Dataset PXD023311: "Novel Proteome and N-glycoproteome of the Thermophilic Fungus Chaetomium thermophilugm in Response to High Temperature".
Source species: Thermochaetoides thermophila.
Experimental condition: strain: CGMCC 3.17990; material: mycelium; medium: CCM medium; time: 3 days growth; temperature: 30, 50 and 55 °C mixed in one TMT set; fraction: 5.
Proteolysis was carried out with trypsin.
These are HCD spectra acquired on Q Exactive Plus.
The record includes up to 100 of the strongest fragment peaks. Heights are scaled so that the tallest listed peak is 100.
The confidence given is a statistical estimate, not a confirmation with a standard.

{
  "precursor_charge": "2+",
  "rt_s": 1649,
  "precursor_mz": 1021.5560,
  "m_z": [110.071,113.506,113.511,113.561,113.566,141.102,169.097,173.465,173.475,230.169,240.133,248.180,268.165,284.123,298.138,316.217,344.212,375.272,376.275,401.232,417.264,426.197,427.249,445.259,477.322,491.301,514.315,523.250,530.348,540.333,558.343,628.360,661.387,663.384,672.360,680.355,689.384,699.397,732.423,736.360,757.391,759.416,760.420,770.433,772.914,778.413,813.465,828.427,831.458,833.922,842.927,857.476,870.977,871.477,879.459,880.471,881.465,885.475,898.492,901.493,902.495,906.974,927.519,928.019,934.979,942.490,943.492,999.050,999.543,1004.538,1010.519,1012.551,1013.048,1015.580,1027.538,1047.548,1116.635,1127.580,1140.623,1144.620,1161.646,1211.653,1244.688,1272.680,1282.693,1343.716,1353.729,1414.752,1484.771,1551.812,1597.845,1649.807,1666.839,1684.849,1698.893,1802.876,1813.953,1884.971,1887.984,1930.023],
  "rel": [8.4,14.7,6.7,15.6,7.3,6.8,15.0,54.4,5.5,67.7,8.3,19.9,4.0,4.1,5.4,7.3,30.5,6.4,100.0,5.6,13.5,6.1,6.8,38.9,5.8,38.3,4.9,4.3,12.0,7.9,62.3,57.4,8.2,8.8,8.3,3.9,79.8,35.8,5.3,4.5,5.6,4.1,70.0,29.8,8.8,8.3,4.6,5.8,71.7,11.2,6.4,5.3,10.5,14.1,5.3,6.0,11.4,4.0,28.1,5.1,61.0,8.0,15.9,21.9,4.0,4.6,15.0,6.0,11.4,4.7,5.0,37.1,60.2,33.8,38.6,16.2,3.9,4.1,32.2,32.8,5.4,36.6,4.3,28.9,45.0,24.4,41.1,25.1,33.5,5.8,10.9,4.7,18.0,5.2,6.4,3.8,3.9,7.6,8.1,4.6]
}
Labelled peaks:
y1: 376.28
y2: 491.30
y3: 628.36
y4: 699.40
y5: 770.43
y6: 898.49
y7: 1027.54
y8: 1140.62
y9: 1211.65
y10: 1282.69
y11: 1353.73
y12: 1484.77
y13: 1597.85
y14: 1698.89
b1: 344.21
b2: 445.26
b3: 558.34
b4: 689.38
b5: 760.42
b6: 831.46
b7: 902.50
b8: 1015.58
b9: 1144.62
b10: 1272.68
b11: 1343.72
b12: 1414.75
b13: 1551.81
b14: 1666.84
b14^2: 833.92
y6-NH3: 881.47
b2-H2O: 427.25
b3-H2O: 540.33
b4-NH3: 672.36
b7-NH3: 885.48
b14-NH3: 1649.81
a1: 316.22
a2: 417.26
a3: 530.35
a4: 661.39
a5: 732.42
a10: 1244.69
precursor-H2O^2: 1012.55
precursor-NH3^2: 1013.05
imm H: 110.07
tag ion: 230.17
Leading candidate: (+229.16)-NTLMAAALEQAAHDK(+229.16)
Certainty: high, 99%
Precursor mass error: -2.8 ppm
Explained intensity: 75%
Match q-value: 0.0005
Source protein: NADH-ubiquinone oxidoreductase-like protein (CTHT_0009140, G0S086)